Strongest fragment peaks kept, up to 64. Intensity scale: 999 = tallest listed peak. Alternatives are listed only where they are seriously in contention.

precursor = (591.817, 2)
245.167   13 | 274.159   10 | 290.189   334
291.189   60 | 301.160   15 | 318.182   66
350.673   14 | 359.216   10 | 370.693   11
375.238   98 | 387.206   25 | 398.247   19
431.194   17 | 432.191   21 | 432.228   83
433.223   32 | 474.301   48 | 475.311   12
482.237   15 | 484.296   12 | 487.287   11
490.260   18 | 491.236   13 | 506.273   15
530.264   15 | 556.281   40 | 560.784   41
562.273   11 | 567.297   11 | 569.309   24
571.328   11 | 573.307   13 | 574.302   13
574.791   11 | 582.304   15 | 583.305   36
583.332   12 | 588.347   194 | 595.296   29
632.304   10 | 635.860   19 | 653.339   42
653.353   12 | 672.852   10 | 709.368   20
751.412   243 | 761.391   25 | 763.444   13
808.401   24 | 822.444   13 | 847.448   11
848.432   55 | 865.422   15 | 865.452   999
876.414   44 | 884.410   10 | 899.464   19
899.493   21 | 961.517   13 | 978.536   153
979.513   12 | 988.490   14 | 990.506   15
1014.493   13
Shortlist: {"(cam)-FLNYNVSIR": "good"}
Modified residues: carbamidomethylation on the N-terminus | Calculated mass: 1181.6193 Da | Bond coverage: 6 of 8 | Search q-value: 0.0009 | Taxon: Bos taurus
Identified fragments:
375.238 → y3
474.301 → y4
588.347 → y5
751.412 → y6
865.452 → y7
433.223 → y7++
978.536 → y8
318.182 → b2
432.228 → b3
595.296 → b4
808.401 → b6
571.328 → y5-NH3
847.448 → y7-H2O
848.432 → y7-NH3
961.517 → y8-NH3
990.506 → b8-H2O
290.189 → a2
567.297 → a4
583.305 → prec-NH3++

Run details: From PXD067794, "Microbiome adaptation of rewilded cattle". The sample derives from Bos taurus. Protein cleavage by trypsin. Mass spectrometer used: timsTOF Pro.